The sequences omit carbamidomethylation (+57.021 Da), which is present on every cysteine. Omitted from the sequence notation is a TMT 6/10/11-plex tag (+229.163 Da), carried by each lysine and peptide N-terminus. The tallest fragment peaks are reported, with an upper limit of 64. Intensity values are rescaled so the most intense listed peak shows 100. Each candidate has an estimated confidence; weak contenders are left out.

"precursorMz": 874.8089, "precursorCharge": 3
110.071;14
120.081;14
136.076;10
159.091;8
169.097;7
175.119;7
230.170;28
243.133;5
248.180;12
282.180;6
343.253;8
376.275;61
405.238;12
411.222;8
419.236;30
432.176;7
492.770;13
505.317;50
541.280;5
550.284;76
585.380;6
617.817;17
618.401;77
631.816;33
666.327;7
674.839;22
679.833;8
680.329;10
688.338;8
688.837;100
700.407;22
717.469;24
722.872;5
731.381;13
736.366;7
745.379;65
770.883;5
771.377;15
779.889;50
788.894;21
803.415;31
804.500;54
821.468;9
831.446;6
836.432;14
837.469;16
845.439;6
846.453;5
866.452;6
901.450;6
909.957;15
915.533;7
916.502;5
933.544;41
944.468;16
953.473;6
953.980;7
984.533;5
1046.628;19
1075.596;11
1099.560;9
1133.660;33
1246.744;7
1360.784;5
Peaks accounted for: y1+ (376.275) | y2+ (505.317) | y3+ (618.401) | y4+ (717.469) | y5+ (804.500) | y6+ (933.544) | y7+ (1046.628) | y8+ (1133.660) | y9+ (1246.744) | y10+ (1360.784) | b1+ (343.253) | b3+ (585.380) | b4+ (700.407) | b5+ (837.469) | b5++ (419.236) | b6+ (984.533) | b6++ (492.770) | b7+ (1099.560) | b7++ (550.284) | b8++ (631.816) | b9++ (688.837) | b10++ (745.379) | b11++ (788.894) | b12++ (845.439) | b13++ (909.957) | b14++ (953.473) | y6-H2O+ (915.533) | b7-H2O++ (541.280) | b9-H2O++ (679.833) | b9-NH3++ (680.329) | b11-H2O++ (779.889) | b12-H2O++ (836.432) | b13-NH3++ (901.450) | b14-H2O++ (944.468) | int(IE) (243.133) | Imm-H (110.071) | Imm-F (120.081) | Imm-Y (136.076) | whole tag (230.170) | b14++ isotope (953.980)
Best candidate: IIEDHFDYNLSLESVLEK
Match probability: 0.99
Other possibilities: none in contention
Elemental formula: C114[13C]8H190N24[15N]2O37
Calculated monoisotopic mass: 2621.3994 Da
Mass error: +2.1 ppm
Matched intensity: 81%
Cleavages seen: 16 of 17
Protein match: UTP--glucose-1-phosphate uridylyltransferase (galU, A0A6P1ZF85)
Location: 62-79
Observed mass: 2621.405 Da
Residues whose order the peaks leave open: I2-E3

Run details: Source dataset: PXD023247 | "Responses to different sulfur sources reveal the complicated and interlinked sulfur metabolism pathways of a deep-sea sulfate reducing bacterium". Material from Oceanidesulfovibrio marinus was analysed. Recorded for this sample: run type: fraction series; strain: CS1; material: cells. The digestion used trypsin. The measurements used Q Exactive Plus as the mass spectrometer and HCD for fragmentation.